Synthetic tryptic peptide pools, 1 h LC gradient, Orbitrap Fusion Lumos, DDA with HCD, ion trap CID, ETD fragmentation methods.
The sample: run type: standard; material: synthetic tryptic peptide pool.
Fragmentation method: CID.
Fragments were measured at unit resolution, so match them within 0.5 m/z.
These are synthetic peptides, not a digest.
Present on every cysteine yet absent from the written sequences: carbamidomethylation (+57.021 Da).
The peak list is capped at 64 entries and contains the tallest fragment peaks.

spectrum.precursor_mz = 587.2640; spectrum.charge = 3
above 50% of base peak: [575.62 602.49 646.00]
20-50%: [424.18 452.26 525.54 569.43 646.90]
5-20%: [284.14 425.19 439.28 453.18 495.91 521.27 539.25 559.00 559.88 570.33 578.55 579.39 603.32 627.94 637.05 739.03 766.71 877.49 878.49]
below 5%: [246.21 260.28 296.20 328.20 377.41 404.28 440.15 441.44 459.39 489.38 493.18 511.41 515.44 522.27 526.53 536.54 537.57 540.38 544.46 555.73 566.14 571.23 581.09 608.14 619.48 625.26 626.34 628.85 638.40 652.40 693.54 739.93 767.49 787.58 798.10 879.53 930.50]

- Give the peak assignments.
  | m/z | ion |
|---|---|
| 439.28 | y3 +YTR |
| 625.26 | y4 +W |
| 515.44 | y7++ +M[Oxidation]EK |
| 559.00 | y8++ +S |
| 602.49 | y9++ +S |
| 646.00 | y10++ +S |
| 739.03 | y11++ +W |
| 787.58 | y12++ +P |
| 525.54 | y12+++ |
| 284.14 | b3 +EGP |
| 878.49 | b8 |
| 452.26 | b4-H2O |
| 539.25 | b5-H2O |
| 453.18 | b4-H2O iso1 |
| 540.38 | b5-H2O iso1 |
| 626.34 | y4 iso1 |
| 879.53 | b8 iso1 |

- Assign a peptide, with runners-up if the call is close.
  EGPWSSSM[Oxidation]EKWYTR (firm, 99%)

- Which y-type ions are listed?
  y3, y4, y7, y8, y9, y10, y11 and y12.

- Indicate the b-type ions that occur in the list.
  b3 and b8.